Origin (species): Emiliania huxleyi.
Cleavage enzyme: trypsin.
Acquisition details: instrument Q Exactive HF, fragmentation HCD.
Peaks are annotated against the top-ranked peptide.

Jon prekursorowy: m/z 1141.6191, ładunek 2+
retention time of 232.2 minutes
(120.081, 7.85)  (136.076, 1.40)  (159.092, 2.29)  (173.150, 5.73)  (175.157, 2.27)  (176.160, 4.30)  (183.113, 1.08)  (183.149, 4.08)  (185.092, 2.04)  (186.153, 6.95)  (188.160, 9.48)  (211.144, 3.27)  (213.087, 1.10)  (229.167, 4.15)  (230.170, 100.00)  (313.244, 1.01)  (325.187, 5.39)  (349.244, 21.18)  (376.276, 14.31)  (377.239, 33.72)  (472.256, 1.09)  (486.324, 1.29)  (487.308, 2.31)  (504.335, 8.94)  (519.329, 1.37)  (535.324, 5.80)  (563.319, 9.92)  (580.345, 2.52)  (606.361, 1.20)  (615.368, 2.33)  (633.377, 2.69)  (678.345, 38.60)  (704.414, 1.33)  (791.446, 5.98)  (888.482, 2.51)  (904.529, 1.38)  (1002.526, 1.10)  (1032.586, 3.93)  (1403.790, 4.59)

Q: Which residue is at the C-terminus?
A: K = lysine.

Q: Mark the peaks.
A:
mz,ion
120.081,immonium F
159.092,immonium W
183.149,internal-PL-28
185.092,internal-DP-28
211.144,internal-PL
213.087,internal-DP
230.170,whole tag
325.187,internal-PLN
349.244,a1
376.276,y1
377.239,b1
472.256,internal-PLNF
486.324,y2-18
487.308,y2-17
504.335,y2
535.324,a2
563.319,b2
615.368,y3-18
633.377,y3
678.345,b3
704.414,y4
791.446,y5
888.482,b5
904.529,y6
1002.526,b6
1032.586,y8

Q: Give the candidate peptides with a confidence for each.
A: (tmt)-FWDPLNFTGALSAEQK(tmt) (confidence 99%)

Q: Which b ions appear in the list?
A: b1, b2, b3, b5 and b6.